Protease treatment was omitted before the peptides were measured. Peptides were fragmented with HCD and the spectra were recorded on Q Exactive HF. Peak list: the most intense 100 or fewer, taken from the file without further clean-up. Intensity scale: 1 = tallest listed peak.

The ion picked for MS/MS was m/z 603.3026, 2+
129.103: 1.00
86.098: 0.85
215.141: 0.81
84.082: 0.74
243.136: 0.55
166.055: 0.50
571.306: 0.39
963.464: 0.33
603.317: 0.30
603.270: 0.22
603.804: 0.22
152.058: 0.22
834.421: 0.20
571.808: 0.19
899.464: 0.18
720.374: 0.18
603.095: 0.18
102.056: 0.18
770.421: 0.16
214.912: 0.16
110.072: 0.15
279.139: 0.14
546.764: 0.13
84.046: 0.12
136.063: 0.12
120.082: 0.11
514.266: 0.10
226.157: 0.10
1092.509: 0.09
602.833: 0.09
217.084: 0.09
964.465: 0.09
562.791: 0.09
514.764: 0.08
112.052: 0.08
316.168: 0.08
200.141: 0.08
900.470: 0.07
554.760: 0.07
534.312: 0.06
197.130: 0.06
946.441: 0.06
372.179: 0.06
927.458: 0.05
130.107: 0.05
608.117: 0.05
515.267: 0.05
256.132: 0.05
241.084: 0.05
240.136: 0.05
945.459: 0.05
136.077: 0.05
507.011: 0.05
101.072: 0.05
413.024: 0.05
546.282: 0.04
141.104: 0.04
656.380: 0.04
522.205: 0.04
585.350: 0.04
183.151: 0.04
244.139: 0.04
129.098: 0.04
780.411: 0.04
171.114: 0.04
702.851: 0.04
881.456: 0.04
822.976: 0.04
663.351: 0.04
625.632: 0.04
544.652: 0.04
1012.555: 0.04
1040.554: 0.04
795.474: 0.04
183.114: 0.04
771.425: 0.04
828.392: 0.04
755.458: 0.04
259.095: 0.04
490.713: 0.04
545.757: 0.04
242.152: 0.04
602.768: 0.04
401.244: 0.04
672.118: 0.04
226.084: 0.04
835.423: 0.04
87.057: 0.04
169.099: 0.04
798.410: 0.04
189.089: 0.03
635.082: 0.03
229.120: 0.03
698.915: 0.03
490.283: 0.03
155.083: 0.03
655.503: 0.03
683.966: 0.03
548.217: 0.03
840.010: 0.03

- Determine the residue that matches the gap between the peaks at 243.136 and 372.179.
  Between the peaks lies a gap of 129.043, matching glutamate (E), for which the residue mass is 129.043.

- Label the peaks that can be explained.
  {"84.046": "E-H2O immonium", "86.098": "L/I immonium", "87.057": "N immonium", "102.056": "E immonium", "166.055": "y1", "215.141": "a2", "243.136": "b2", "244.139": "b2 M+1", "279.139": "y2", "372.179": "b3", "534.312": "y4", "571.306": "p-CH4SO 2+", "571.808": "p-CH4SO 2+ M+1", "656.380": "y6-CH4SO", "663.351": "y5", "720.374": "y6", "770.421": "y7-CH4SO", "771.425": "y7-CH4SO M+1", "828.392": "b7", "834.421": "y7", "835.423": "y7 M+1", "899.464": "a8", "900.470": "a8 M+1", "927.458": "b8", "945.459": "y8-H2O", "946.441": "y8-NH3", "963.464": "y8", "964.465": "y8 M+1", "1012.555": "a9", "1040.554": "b9", "1092.509": "y9"}

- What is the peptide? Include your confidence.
  1. LEENGERVLM(+15.99): 99%

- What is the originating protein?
  NudC domain-containing protein 3 (NUDCD3, Q8IVD9), residues 229 to 238.

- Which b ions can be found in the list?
  b2, b3, b7, b8 and b9.

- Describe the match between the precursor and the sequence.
  The theoretical value, m/z 603.2952, yields a relative error of +12.3 ppm.

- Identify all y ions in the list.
  y1, y2, y4, y5, y6, y7, y8 and y9.